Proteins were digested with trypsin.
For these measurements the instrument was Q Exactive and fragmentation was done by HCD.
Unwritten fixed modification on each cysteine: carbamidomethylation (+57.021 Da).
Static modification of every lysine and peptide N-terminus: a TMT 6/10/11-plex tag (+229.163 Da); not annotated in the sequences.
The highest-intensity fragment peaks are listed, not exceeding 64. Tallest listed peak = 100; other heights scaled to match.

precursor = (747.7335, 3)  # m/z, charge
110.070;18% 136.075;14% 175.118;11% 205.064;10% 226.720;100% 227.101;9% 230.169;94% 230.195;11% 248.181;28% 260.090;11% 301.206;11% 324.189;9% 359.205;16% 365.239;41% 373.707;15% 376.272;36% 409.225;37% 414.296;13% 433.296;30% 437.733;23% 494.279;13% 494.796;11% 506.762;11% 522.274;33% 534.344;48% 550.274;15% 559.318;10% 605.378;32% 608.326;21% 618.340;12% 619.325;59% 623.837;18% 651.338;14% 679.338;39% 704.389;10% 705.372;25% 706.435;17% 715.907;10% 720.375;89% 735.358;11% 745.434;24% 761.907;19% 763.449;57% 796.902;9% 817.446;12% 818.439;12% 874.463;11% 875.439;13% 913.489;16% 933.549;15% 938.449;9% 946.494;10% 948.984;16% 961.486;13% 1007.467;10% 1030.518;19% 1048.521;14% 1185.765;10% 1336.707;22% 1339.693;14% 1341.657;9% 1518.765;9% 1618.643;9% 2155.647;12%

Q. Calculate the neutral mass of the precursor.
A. 2240.179 Da, calculated as (m/z − 1.00728) × 3.

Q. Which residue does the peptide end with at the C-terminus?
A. Lysine (K).

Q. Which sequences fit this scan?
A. AIM[+15.9949]ANAGSSLM[+15.9949]GIGTATGK (99%)

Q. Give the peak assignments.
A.
376.272  y1
433.296  y2
534.344  y3
605.378  y4
706.435  y5
763.449  y6
933.549  y8
301.206  b1
414.296  b2
817.446  b6
874.463  b7
961.486  b8
1048.521  b9
745.434  y6-H2O
373.707  y6-NH3^2+
704.389  y13-NH3^2+
796.902  y15-NH3^2+
1030.518  b9-H2O
1518.765  b14-NH3
230.169  cleaved tag
818.439  b6 isotope

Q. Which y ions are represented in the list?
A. y1, y2, y3, y4, y5, y6 and y8.

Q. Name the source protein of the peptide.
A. Cell division protein FtsZ homolog 2-1, chloroplastic (FTSZ2-1, O82533), residues 325 to 343 (shared; other genes: 5).

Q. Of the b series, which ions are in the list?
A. b1, b2, b6, b7, b8 and b9.

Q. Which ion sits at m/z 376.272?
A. Assignment for m/z 376.272: y1, i.e. the last residue (K), charge 1+.